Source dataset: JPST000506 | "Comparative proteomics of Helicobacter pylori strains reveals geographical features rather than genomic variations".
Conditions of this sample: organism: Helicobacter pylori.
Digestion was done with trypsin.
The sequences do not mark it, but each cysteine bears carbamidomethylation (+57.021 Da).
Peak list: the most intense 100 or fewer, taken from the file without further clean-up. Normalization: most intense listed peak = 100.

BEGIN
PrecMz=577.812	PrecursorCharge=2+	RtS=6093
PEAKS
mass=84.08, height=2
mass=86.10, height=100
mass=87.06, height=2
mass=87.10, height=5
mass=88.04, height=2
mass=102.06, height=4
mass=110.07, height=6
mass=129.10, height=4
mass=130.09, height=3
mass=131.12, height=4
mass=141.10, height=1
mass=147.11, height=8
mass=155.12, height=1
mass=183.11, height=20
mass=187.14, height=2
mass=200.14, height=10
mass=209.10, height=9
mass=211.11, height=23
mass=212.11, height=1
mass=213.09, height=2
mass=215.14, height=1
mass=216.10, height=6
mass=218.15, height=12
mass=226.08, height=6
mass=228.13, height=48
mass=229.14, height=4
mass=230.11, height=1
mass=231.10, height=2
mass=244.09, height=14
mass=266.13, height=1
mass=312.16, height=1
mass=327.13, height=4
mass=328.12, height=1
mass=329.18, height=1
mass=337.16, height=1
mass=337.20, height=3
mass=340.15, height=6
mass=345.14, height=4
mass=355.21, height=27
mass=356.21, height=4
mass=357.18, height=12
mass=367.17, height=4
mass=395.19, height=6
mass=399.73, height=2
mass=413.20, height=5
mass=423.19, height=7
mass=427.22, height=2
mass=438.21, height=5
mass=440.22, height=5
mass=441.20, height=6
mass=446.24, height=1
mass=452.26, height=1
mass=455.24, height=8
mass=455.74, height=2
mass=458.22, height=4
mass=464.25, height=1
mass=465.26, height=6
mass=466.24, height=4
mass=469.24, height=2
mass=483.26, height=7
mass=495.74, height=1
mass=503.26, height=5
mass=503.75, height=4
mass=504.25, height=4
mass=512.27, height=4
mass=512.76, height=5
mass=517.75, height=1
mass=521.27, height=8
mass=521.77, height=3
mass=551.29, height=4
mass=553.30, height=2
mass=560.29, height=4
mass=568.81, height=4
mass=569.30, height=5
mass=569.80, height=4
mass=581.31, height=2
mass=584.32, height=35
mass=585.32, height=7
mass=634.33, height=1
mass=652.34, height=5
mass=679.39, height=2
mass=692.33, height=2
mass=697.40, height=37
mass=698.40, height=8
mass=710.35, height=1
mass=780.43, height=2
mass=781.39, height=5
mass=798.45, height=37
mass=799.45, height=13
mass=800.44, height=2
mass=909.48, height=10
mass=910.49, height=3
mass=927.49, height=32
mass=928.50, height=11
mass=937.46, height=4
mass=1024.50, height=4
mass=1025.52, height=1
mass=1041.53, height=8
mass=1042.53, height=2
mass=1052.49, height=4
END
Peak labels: 86.10 -> Imm-L/I | 228.13 -> b2 | 697.40 -> y6 | 798.45 -> y7 | 584.32 -> y5 | 927.49 -> y8 | 355.21 -> y3 | 211.11 -> b2-17 | 244.09 -> int NE | 799.45 -> y7 M+1 | 357.18 -> b3 | 218.15 -> y2 | 928.50 -> y8 M+1 | 200.14 -> a2 | 909.48 -> y8-18 | 209.10 -> int HA | 455.24 -> y8-18^2+ | 1041.53 -> y9 | 147.11 -> y1 | 698.40 -> y6 M+1 | 521.27 -> y9^2+ | 483.26 -> y4 | 585.32 -> y5 M+1 | 340.15 -> b3-17 | 110.07 -> Imm-H | 441.20 -> b4-17 | 226.08 -> int NE-18 | 216.10 -> int NE-28 | 465.26 -> y4-18 | 512.76 -> y9-17^2+ | 440.22 -> b4-18 | 569.30 -> precursor-17^2+ | 438.21 -> int TQHA | 87.10 -> Imm-L/I M+1 | 102.06 -> Imm-E | 367.17 -> int TQH | 512.27 -> y9-18^2+ | 229.14 -> b2 M+1 | 129.10 -> y1-18 | 458.22 -> b4 | 327.13 -> int NET-18 | 466.24 -> y4-17 | 1024.50 -> y9-17 | 345.14 -> int NET | 569.80 -> precursor-17^2+ M+1 | 356.21 -> y3 M+1 | 568.81 -> precursor-18^2+ | 521.77 -> y9^2+ M+1 | 337.20 -> y3-18 | 130.09 -> y1-17 | 910.49 -> y8-18 M+1 | 1042.53 -> y9 M+1 | 679.39 -> y6-18 | 399.73 -> y7^2+ | 455.74 -> y8-18^2+ M+1 | 187.14 -> int TL-28 | 87.06 -> Imm-N | 469.24 -> b8^2+ | 84.08 -> Imm-K-17 | 553.30 -> b5-18 | 213.09 -> int ET-18 | 231.10 -> int ET | 329.18 -> a3 | 212.11 -> b2-17 M+1 | 230.11 -> int TQ | 215.14 -> int TL | 464.25 -> y8^2+ | 337.16 -> int QHA | 266.13 -> int QH
Potential peptides: {"LNETLTQHAK": "confident, 99%"}
Matched intensity: 86% | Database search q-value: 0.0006